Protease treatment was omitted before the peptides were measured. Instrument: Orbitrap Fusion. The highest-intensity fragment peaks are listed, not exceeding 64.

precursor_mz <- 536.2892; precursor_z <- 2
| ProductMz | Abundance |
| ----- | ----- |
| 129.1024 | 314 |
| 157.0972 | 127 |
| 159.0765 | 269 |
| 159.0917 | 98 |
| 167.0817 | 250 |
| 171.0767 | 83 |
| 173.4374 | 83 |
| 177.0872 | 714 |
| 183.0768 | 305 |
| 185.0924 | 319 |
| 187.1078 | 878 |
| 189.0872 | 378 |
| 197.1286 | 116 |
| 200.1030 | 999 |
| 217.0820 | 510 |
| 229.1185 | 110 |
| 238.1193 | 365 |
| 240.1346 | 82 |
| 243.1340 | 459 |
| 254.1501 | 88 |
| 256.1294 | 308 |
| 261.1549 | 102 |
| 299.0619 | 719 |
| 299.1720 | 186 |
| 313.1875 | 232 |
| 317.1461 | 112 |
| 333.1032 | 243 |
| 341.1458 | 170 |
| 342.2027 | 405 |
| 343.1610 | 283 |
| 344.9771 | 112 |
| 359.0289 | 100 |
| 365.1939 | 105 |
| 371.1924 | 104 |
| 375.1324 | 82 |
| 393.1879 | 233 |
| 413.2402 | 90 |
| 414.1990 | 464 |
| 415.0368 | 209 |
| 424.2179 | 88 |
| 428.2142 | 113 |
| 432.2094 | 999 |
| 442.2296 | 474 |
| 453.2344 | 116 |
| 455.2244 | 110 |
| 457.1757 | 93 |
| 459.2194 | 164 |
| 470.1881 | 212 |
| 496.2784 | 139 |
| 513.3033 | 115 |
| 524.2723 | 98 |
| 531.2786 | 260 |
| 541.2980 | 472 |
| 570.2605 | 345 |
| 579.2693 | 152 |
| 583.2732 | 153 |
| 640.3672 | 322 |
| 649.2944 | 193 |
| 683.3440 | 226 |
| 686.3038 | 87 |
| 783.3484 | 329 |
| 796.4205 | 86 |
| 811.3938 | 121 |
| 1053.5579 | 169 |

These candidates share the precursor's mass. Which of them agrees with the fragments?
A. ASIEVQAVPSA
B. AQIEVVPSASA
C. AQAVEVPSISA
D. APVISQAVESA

Option B. Count the b and y ions that match: 2 for A, 8 for B, 2 for C and 1 for D.

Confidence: confident
Assigned peaks:
  200.1030 b2+
  432.2094 y5+
  177.0872 y2+
  442.2296 b4+
  541.2980 b5+
  414.1990 y5-H2O+
  342.2027 int. IEV
  238.1193 int. PSA-H2O
  640.3672 b6+
  256.1294 int. PSA
  183.0768 b2-NH3+
  343.1610 int. PSAS
  159.0765 y2-H2O+
  531.2786 y6+
  313.1875 b3+
  513.3033 a5+
  317.1461 y4-H2O+
  371.1924 int. QIE
  524.2723 b5-NH3+
  424.2179 b4-H2O+